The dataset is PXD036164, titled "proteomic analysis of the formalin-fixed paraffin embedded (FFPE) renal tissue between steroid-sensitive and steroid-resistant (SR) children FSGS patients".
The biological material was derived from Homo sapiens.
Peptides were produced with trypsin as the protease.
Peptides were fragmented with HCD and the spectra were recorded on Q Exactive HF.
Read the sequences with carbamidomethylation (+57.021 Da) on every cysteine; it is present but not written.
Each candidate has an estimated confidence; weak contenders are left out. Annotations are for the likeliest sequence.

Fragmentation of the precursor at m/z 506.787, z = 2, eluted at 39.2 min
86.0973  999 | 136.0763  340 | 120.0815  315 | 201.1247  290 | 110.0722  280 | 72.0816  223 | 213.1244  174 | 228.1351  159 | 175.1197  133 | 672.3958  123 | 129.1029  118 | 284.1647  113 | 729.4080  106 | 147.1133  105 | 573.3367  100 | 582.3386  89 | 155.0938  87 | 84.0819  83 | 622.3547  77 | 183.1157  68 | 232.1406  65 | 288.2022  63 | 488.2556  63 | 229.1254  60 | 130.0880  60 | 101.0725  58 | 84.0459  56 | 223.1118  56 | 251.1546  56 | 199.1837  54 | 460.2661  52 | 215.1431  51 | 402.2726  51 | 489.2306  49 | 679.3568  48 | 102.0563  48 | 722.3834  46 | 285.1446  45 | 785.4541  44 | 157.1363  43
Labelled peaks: y1 +K 147.11, y5 582.34, y6 +F 729.41, b2 +(+27.99)-LA 213.12, b3 +A 284.16, b5 +FG 488.26, y1-H2O 129.10, y1-NH3 130.09, imm. Q-NH3 84.05, imm. K-NH3 84.08, imm. L/I 86.10, imm. Q 101.07, imm. H 110.07, imm. F 120.08
Ranking:
* (+27.99)-LAAFGQLHK: 0.85
* another sequence or form: 0.15
Modifications: formylation on the N-terminus; Elemental formula: C47H73N13O12; Theoretical neutral mass: 1011.5502 Da; Explained intensity: 52%; Cleavages seen: 5 of 8; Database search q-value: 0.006; Protein: Interleukin enhancer-binding factor 3 (ILF3, Q12906); Organism: Homo sapiens; Measured neutral mass: 1011.559 Da; Order not fixed by the main ion series: L1-A2, Q6-H8